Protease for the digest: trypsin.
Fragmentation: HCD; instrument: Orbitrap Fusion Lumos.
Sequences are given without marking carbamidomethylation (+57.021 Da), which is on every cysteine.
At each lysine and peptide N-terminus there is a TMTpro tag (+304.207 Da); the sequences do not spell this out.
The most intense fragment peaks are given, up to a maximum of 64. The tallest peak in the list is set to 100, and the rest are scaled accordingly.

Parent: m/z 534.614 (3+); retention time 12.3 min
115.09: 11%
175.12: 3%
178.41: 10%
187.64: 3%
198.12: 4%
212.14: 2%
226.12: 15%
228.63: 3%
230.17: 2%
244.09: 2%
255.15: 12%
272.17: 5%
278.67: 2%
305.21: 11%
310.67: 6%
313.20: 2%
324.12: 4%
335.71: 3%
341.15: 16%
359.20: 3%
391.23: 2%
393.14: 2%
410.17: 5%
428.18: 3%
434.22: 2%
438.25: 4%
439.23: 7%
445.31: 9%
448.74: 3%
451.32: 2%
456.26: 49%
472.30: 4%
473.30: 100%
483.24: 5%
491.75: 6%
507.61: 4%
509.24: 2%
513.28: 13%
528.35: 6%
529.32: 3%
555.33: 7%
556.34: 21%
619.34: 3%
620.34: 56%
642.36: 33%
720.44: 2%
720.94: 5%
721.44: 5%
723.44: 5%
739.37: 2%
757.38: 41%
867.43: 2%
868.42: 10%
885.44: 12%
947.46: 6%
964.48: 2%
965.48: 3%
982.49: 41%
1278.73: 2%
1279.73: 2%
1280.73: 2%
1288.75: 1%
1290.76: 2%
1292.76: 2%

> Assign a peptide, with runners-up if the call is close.
PAM[+15.9949]PQDSVPSPR
Probability correct: 0.99

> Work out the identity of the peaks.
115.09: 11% ?
175.12: 3% y1
178.41: 10% ?
187.64: 3% ?
198.12: 4% int PQ-CO
212.14: 2% ?
226.12: 15% int PQ
228.63: 3% y4++
230.17: 2% ?
244.09: 2% int QD
255.15: 12% y2-NH3
272.17: 5% y2
278.67: 2% ?
305.21: 11% intact tag
310.67: 6% ?
313.20: 2% ?
324.12: 4% ?
335.71: 3% ?
341.15: 16% int PQD
359.20: 3% y3
391.23: 2% ?
393.14: 2% ?
410.17: 5% ?
428.18: 3% int PQDS
434.22: 2% y8-H2O++
438.25: 4% y4-H2O
439.23: 7% y4-NH3
445.31: 9% a2
448.74: 3% ?
451.32: 2% ?
456.26: 49% y4
472.30: 4% ?
473.30: 100% b2
483.24: 5% y9-NH3++
491.75: 6% y9++
507.61: 4% ?
509.24: 2% ?
513.28: 13% prec-CH4SO+++
528.35: 6% ?
529.32: 3% ?
555.33: 7% y5
556.34: 21% b3-CH4SO
619.34: 3% ?
620.34: 56% b3
642.36: 33% y6
720.44: 2% ?
720.94: 5% ?
721.44: 5% ?
723.44: 5% ?
739.37: 2% y7-H2O
757.38: 41% y7
867.43: 2% y8-H2O
868.42: 10% y8-NH3
885.44: 12% y8
947.46: 6% ?
964.48: 2% y9-H2O
965.48: 3% y9-NH3
982.49: 41% y9
1278.73: 2% ?
1279.73: 2% ?
1280.73: 2% ?
1288.75: 1% ?
1290.76: 2% ?
1292.76: 2% ?

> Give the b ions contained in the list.
b2 and b3.

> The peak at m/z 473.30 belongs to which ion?
The peak at m/z 473.30 belongs to b2, i.e. the first 2 residues (PA), charge 1+.

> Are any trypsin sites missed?
No missed cleavages.

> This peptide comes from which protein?
ATP-citrate synthase (ACLY, P53396), residues 472 to 483.